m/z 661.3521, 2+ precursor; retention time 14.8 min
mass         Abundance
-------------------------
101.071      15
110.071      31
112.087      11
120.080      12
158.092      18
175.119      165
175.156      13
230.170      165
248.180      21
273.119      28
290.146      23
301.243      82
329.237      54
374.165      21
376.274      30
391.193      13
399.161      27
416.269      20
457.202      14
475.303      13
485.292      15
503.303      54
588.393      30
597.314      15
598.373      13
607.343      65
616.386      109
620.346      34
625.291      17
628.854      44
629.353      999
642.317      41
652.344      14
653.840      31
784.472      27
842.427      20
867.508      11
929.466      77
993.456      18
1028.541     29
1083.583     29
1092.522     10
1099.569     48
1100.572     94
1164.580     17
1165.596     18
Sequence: (tmt)-VSSLPAM(ox)TDR (0.99)
Formula: C52[13C]4H97N14[15N]O19S; Calculated mass: 1320.6910 Da; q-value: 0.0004; Taxon: Gallus gallus; Observed mass: 1320.690 Da; Order taken from the database: P5-A6
Fragment assignments: 112.09 imm R-NH3, 158.09 y1-NH3+, 175.12 y1+, 230.17 intact tag, 273.12 y2-NH3+, 290.15 y2+, 301.24 a1+, 329.24 b1+, 374.17 y3-NH3+, 391.19 y3+, 416.27 b2+, 475.30 a3+, 485.29 b3-H2O+, 503.30 b3+, 588.39 a4+, 598.37 b4-H2O+, 616.39 b4+, 629.35 parent-CH4SO++, 642.32 y6-CH4SO+, 652.34 parent-H2O++, 784.47 b6+, 867.51 b7-CH4SO+, 929.47 y9-CH4SO+, 993.46 y9+, 1083.58 b9-CH4SO+

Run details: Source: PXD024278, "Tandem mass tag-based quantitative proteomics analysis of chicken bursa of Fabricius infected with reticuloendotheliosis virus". Material from Gallus gallus was analysed. Sample details: strain: specific-pathogen-free chicken; material: bursa of Fabricius; fraction: 5. Proteolytic enzyme: trypsin. Spectra were acquired by HCD fragmentation; the instrument was Q Exactive Plus.